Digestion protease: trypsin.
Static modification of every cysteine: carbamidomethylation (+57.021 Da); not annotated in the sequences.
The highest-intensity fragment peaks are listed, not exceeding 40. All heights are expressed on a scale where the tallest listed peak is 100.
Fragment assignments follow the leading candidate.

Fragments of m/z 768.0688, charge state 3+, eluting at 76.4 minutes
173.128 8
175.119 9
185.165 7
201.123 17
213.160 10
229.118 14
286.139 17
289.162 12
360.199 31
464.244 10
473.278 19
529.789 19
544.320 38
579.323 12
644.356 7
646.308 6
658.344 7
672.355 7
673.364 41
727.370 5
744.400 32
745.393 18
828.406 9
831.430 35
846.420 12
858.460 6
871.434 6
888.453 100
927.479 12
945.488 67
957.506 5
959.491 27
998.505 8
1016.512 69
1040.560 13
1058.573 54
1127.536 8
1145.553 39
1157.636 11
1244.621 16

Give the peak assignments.
888.45,y9
1016.51,y11
945.49,b9
1058.57,b10
673.36,y6
1145.55,y12
544.32,y5
831.43,y8
744.40,y7
360.20,y3
959.49,y10
529.79,b10++
473.28,y4
201.12,b2
286.14,internal-VEG
1244.62,y13
229.12,internal-VE
1040.56,b10-H2O
289.16,y2
579.32,b11++
846.42,b8
927.48,b9-H2O
1157.64,b11
213.16,internal-VI
464.24,b9-H2O++
175.12,y1
828.41,b8-H2O
1127.54,y12-H2O
998.51,y11-H2O
173.13,a2
658.34,b6
672.36,b13++
185.17,internal-VI-CO
871.43,y9-NH3

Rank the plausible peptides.
VTVDKDSTVIVEGAGSAEAIANR
Confidence: 0.99

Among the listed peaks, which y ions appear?
y1, y2, y3, y4, y5, y6, y7, y8, y9, y10, y11, y12 and y13.